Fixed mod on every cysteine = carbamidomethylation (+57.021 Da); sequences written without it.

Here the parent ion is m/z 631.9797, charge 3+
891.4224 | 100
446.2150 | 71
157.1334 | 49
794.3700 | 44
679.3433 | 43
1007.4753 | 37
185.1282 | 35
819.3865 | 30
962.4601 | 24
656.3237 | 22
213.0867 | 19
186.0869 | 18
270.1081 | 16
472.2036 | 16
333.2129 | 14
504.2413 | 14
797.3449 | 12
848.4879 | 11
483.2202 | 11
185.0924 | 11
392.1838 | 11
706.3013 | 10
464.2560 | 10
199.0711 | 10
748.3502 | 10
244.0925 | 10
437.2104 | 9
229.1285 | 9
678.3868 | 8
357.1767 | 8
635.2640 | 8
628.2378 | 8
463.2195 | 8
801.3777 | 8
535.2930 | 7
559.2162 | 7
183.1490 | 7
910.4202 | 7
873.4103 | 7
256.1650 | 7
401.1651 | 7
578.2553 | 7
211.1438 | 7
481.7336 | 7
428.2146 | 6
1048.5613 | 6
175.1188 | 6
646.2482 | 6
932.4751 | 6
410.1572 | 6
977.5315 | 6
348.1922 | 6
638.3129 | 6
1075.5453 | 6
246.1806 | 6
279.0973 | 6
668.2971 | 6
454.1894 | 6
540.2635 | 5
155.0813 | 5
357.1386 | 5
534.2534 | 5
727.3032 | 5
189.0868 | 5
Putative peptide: ALAGDLDYLAPDGSAMSVK [secure, 99%]
Monoisotopic mass: 1892.9190 Da; Error: -0.9 ppm; Backbone bonds with an ion: 13 of 18; Protein: Malate synthase G (glcB, Q5LPK9); Residues: 306-324; Protein's organism: Ruegeria pomeroyi; Residues the ladder does not order: A1-L2, G4-D5, L6-D7, G13-S14, V18-K19
Peak labels: 157.1334 is a2 | 185.0924 is int PD-CO | 185.1282 is b2 | 213.0867 is int PD | 244.0925 is int AGD | 246.1806 is y2 | 256.1650 is b3 | 270.1081 is int PDG | 279.0973 is int DY | 333.2129 is y3 | 348.1922 is int YLA | 357.1386 is int PDGS | 357.1767 is int LAGD | 392.1838 is int LDY | 401.1651 is int GDLD | 428.2146 is b5 | 437.2104 is y9-H2O(2+) | 446.2150 is y9(2+) | 463.2195 is int DYLA | 464.2560 is y4 | 481.7336 is y10(2+) | 535.2930 is y5 | 559.2162 is int PDGSAM | 638.3129 is b7-H2O | 656.3237 is b7 | 679.3433 is y7 | 794.3700 is y8 | 801.3777 is b8-H2O | 819.3865 is b8 | 873.4103 is y9-H2O | 891.4224 is y9 | 932.4751 is b9 | 962.4601 is y10 | 1075.5453 is y11

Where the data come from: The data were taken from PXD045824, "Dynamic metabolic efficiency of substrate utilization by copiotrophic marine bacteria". The study's record names Alteromonas macleodii and Ruegeria pomeroyi DSS-3. Sample conditions: strain: DSS-3; material: cells; medium: acetate. Proteins were proteolysed with trypsin. The experiment used Orbitrap Fusion as its mass spectrometer.